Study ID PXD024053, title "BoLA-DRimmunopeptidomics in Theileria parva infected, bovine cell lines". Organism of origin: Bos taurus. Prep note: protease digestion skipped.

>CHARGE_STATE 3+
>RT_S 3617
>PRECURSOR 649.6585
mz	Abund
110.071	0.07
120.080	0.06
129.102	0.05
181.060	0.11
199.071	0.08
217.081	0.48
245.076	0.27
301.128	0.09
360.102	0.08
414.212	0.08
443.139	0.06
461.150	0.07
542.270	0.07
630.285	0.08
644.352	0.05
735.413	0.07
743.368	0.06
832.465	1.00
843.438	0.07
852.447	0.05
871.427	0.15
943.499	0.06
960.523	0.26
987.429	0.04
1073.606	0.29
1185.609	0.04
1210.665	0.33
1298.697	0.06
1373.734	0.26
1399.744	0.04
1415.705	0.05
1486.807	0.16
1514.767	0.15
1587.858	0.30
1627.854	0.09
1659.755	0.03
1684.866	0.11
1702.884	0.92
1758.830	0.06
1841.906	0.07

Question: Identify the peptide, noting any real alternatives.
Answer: DEDTIYHLQPSGRFVIG [0.99]

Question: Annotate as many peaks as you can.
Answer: imm. H (110.071), imm. F (120.080), a2 (217.081), b2 (245.076), internal YH (301.128), b3 (360.102), internal IYH (414.212), b4-H2O (443.139), b4 (461.150), internal YHLQ (542.270), internal PSGRFV (644.352), y7 (735.413), y8 (832.465), y15-NH3^2 (843.438), y9-NH3 (943.499), y9 (960.523), b8 (987.429), y10 (1073.606), y11 (1210.665), y12 (1373.734), y13 (1486.807), y14 (1587.858), y15-H2O (1684.866), y15 (1702.884), b15 (1758.830)

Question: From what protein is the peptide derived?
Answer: S-adenosylmethionine synthase isoform type-1 (MAT1A, Q2KJC6), residues 238 to 254; it is shared, with other genes numbering 1.